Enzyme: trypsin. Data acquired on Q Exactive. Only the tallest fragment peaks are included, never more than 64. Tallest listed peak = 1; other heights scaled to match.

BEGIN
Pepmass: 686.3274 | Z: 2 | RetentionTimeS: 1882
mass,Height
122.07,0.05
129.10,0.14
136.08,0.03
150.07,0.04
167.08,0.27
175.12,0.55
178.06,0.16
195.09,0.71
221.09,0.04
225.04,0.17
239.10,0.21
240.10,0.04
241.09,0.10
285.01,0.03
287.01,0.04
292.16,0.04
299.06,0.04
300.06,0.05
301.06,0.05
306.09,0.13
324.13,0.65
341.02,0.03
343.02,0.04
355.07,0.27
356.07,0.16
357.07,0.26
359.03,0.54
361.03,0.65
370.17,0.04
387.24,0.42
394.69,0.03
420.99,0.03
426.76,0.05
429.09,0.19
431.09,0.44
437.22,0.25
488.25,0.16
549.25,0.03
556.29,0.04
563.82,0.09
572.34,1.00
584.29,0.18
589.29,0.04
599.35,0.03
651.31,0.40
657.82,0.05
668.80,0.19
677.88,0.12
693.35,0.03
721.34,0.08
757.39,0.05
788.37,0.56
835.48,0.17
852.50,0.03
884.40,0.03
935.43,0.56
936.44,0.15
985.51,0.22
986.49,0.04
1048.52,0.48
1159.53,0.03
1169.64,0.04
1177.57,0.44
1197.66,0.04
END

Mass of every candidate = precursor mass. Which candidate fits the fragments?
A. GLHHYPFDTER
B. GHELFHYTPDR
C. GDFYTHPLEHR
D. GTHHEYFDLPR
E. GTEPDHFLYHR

Option B. Series b and y, matched ions: 2 for A, 16 for B, 2 for C, 2 for D and 2 for E.

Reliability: near certain, 99%
Ion assignments:
* 175.12 = y(1)+
* 488.25 = y(4)+
* 651.31 = y(5)+
* 788.37 = y(6)+
* 394.69 = y(6)++
* 935.43 = y(7)+
* 1048.52 = y(8)+
* 1177.57 = y(9)+
* 589.29 = y(9)++
* 657.82 = y(10)++
* 195.09 = b(2)+
* 324.13 = b(3)+
* 437.22 = b(4)+
* 584.29 = b(5)+
* 721.34 = b(6)+
* 884.40 = b(7)+
* 370.17 = y(3)-NH3+
* 556.29 = a(5)+
* 693.35 = a(6)+
* 549.25 = int(FHYT)
* 136.08 = immonium Y